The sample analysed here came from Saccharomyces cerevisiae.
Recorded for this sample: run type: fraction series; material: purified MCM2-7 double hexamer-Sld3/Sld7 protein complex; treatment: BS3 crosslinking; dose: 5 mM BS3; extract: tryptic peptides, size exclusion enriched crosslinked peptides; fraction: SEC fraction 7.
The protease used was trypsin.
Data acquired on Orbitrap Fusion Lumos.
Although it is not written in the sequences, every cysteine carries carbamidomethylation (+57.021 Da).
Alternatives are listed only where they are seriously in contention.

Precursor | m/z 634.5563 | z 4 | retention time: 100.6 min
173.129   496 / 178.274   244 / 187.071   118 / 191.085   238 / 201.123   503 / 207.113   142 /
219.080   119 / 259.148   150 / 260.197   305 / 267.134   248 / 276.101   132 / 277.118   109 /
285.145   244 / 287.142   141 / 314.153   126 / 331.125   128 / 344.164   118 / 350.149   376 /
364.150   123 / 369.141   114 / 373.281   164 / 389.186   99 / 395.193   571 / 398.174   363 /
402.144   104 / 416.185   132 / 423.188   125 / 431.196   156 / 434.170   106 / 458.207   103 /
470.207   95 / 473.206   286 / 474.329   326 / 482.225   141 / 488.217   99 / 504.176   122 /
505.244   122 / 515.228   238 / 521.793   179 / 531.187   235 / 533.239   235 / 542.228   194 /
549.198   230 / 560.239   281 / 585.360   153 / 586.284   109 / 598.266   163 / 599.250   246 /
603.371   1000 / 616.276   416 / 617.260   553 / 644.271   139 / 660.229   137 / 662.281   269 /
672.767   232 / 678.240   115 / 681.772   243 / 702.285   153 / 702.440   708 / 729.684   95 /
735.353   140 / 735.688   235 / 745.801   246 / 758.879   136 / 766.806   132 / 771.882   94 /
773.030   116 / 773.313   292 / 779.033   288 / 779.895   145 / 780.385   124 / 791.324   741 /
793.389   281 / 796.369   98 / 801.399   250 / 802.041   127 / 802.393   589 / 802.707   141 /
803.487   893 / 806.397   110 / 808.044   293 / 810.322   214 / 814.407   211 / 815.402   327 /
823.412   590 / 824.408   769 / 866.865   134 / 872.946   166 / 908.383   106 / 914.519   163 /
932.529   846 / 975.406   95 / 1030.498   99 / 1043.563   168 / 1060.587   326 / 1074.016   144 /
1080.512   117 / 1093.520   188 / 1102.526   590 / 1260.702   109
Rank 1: ISMGSGEEVSFESLQETVETLLK plus a sodium ion in place of a proton (+21.982 Da), site not determined (confidence 90%)
From protein: Mitochondrial morphogenesis protein SLD7 (SLD7, Q08457)
Position in protein: 230-252
Protein's organism: Saccharomyces cerevisiae
Precursor neutral mass: 2534.196 Da
Marked peaks: 603.371 -> y5, 803.487 -> y7, 932.529 -> y8, 791.324 -> b8, 702.440 -> y6, 823.412 -> y14²⁺, 1102.526 -> y20²⁺, 201.123 -> b2, 173.129 -> a2, 1060.587 -> y9, 474.329 -> y4, 260.197 -> y2, 773.313 -> b8-H2O, 662.281 -> b7, 191.085 -> internal SM-CO, 515.228 -> b6-H2O, 533.239 -> b6, 814.407 -> y14-H2O²⁺, 1093.520 -> y20-H2O²⁺, 521.793 -> y9-H2O²⁺, 1043.563 -> y9-NH3, 872.946 -> y15²⁺, 373.281 -> y3, 914.519 -> y8-H2O, 585.360 -> y5-H2O, 779.895 -> y13²⁺, 1074.016 -> y19²⁺, 644.271 -> b7-H2O, 276.101 -> internal SMG, 331.125 -> internal GSGE, 314.153 -> b3-H2O, 505.244 -> a6, 219.080 -> internal SM, 187.071 -> internal GE, 1260.702 -> y11, 458.207 -> b5-H2O, 389.186 -> b4, 1030.498 -> y18²⁺